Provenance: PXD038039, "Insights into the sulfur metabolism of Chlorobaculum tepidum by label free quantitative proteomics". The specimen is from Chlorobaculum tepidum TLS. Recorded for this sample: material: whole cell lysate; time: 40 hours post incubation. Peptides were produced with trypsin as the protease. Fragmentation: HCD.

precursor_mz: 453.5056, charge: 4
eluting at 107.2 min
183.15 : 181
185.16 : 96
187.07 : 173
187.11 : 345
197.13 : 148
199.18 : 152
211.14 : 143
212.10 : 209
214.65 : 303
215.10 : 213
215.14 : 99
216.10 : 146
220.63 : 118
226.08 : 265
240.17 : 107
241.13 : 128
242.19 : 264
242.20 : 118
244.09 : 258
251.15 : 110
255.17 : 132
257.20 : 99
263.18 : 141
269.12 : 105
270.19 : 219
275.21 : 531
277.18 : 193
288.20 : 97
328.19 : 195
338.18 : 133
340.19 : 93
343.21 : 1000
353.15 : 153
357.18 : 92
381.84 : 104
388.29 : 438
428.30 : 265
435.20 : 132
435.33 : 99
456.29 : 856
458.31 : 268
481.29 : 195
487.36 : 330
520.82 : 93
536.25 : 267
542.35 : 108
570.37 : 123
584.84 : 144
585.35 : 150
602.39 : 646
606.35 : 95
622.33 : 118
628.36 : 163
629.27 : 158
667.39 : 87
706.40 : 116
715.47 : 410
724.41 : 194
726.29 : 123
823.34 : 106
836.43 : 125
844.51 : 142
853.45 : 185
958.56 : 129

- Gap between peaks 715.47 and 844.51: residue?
  The difference is 129.04, which corresponds to glutamate (E), residue mass 129.04.

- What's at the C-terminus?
  Lysine, written K.

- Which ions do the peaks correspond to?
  {"343.21": "b3", "456.29": "b4", "602.39": "y5", "275.21": "y2", "388.29": "y3", "715.47": "y6", "187.11": "b2", "487.36": "y4", "428.30": "a4", "226.08": "internal EN-18", "242.19": "internal LK", "244.09": "internal EN", "270.19": "internal RI", "215.10": "internal DV", "212.10": "internal PN", "481.29": "internal RIPN", "328.19": "internal LDV", "724.41": "b7", "277.18": "b5^2", "853.45": "b8", "183.15": "internal IP-28", "187.07": "internal GE", "216.10": "internal EN-28", "211.14": "internal IP", "844.51": "y7", "958.56": "y8", "836.43": "b8-17", "242.20": "internal RI-28", "706.40": "b7-18", "269.12": "internal PNG", "257.20": "y2-18", "357.18": "internal NEL", "667.39": "b6"}

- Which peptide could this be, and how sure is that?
  SVRIPNGENELDVLKK
ID confidence: 0.99
Competing matches: none close

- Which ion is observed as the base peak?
  The peak at m/z 343.21 comes from b3, that is, the first 3 residues (SVR), charge 1+.

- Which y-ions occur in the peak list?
  y2, y3, y4, y5, y6, y7 and y8.

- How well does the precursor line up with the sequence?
  From the calculated m/z, 453.5060, an error of -0.9 ppm follows.

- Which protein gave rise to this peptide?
  DUF4295 domain-containing protein (CT1041, Q8KDK6), residues 41 to 56.